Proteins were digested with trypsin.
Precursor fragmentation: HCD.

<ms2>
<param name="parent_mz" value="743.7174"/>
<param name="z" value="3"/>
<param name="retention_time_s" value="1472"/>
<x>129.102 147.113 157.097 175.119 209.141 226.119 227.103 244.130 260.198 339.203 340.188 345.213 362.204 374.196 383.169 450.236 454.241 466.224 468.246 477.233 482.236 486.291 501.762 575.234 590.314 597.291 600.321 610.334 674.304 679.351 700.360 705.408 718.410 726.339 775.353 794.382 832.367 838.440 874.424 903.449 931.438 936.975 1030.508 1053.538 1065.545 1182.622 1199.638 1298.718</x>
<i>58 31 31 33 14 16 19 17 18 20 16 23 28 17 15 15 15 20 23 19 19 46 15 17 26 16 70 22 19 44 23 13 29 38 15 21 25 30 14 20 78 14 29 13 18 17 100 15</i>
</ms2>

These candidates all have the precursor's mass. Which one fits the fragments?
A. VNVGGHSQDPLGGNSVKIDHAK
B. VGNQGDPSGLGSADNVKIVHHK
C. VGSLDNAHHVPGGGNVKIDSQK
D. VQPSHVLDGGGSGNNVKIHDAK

Selected: C, VGSLDNAHHVPGGGNVKIDSQK. Matched b and y ions: 2 for A, 3 for B, 16 for C and 3 for D.

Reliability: high
Peaks accounted for:
mz,ion
147.113,y1+
362.204,y3+
477.233,y4+
590.314,y5+
718.410,y6+
1199.638,y12+
600.321,y12++
1298.718,y13+
936.975,y18++
1065.545,y21++
157.097,b2+
244.130,b3+
794.382,b8+
931.438,b9+
466.224,b9++
1030.508,b10+
1182.622,y12-NH3+
226.119,b3-H2O+
339.203,b4-H2O+
129.102,a2+
903.449,a9+
374.196,HHV internal
383.169,PGGGN internal
482.236,PGGGNV internal